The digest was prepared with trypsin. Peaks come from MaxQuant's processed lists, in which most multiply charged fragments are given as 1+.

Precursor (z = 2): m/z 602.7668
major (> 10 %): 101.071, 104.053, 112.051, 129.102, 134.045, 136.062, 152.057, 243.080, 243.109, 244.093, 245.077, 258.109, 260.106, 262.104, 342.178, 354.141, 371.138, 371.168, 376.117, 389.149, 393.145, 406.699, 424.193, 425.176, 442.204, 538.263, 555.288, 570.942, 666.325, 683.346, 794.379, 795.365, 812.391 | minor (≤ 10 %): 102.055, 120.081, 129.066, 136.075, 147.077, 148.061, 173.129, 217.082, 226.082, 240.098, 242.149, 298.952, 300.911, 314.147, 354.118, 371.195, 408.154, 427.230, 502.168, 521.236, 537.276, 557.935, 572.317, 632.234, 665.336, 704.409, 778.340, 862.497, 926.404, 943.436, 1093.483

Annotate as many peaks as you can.
- 101.071: a1
- 102.055: Imm-E
- 104.053: Imm-M
- 134.045: y1
- 226.082: b2-17
- 240.098: internal-QE-18
- 242.149: internal-LQ
- 243.109: b2
- 244.093: y2-18
- 245.077: y2-17
- 258.109: internal-QE
- 260.106: internal-MQ
- 262.104: y2
- 314.147: internal-NQA
- 354.141: b3-17
- 371.138: internal-QEM-18
- 371.168: b3
- 371.195: internal-LQE
- 376.117: y3-17
- 389.149: internal-QEM
- 393.145: y3
- 424.193: b4-18
- 425.176: b4-17
- 427.230: internal-NQAL
- 442.204: b4
- 537.276: b5-18
- 538.263: b5-17
- 555.288: b5
- 632.234: y5-18
- 665.336: b6-18
- 666.325: b6-17
- 683.346: b6
- 794.379: b7-18
- 795.365: b7-17
- 812.391: b7
- 926.404: b8-17
- 943.436: b8

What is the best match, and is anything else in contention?
1) QNQALQEMQD, 99%